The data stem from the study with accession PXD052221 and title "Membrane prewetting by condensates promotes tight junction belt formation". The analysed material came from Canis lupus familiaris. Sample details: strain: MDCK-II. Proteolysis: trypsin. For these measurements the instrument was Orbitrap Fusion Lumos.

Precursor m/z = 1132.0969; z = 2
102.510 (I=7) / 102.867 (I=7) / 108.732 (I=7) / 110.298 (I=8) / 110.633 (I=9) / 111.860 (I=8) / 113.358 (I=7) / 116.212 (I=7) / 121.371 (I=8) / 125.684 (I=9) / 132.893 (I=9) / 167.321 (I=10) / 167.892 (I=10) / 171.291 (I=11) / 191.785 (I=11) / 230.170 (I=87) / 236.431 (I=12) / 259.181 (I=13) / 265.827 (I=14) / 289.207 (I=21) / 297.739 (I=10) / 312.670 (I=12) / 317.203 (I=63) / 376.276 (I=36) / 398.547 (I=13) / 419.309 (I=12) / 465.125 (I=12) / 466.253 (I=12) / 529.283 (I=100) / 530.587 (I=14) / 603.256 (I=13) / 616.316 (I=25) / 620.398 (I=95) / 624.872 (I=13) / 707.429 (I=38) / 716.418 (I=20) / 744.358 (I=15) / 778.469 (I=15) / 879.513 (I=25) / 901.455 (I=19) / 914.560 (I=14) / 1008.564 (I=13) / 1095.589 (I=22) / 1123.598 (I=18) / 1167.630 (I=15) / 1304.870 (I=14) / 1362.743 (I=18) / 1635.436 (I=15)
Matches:
* [+229.1629]-SPDSPTSPVASETASPFK[+229.1629]: 0.99
Modifications: a TMT 6/10/11-plex tag on the N-terminus and a TMT 6/10/11-plex tag on K18 | Share of listed intensity explained: 62% | Bond coverage: 11 of 17 | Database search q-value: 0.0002 | Measured neutral mass: 2262.179 Da | Order not fixed by the main ion series: P2-D3, P5-S7, P8-A10, P16-F17
Fragment matches:
102.510 (I=7) = ? / 102.867 (I=7) = ? / 108.732 (I=7) = ? / 110.298 (I=8) = ? / 110.633 (I=9) = ? / 111.860 (I=8) = ? / 113.358 (I=7) = ? / 116.212 (I=7) = ? / 121.371 (I=8) = ? / 125.684 (I=9) = ? / 132.893 (I=9) = ? / 167.321 (I=10) = ? / 167.892 (I=10) = ? / 171.291 (I=11) = ? / 191.785 (I=11) = ? / 230.170 (I=87) = cleaved tag / 236.431 (I=12) = ? / 259.181 (I=13) = ? / 265.827 (I=14) = ? / 289.207 (I=21) = a1 / 297.739 (I=10) = ? / 312.670 (I=12) = ? / 317.203 (I=63) = b1 / 376.276 (I=36) = y1 / 398.547 (I=13) = ? / 419.309 (I=12) = ? / 465.125 (I=12) = ? / 466.253 (I=12) = ? / 529.283 (I=100) = b3 / 530.587 (I=14) = ? / 603.256 (I=13) = ? / 616.316 (I=25) = b4 / 620.398 (I=95) = y3 / 624.872 (I=13) = ? / 707.429 (I=38) = y4 / 716.418 (I=20) = ? / 744.358 (I=15) = ? / 778.469 (I=15) = y5 / 879.513 (I=25) = y6 / 901.455 (I=19) = b7 / 914.560 (I=14) = ? / 1008.564 (I=13) = y7 / 1095.589 (I=22) = y8 / 1123.598 (I=18) = precursor-NH3++ / 1167.630 (I=15) = ? / 1304.870 (I=14) = ? / 1362.743 (I=18) = y11 / 1635.436 (I=15) = ?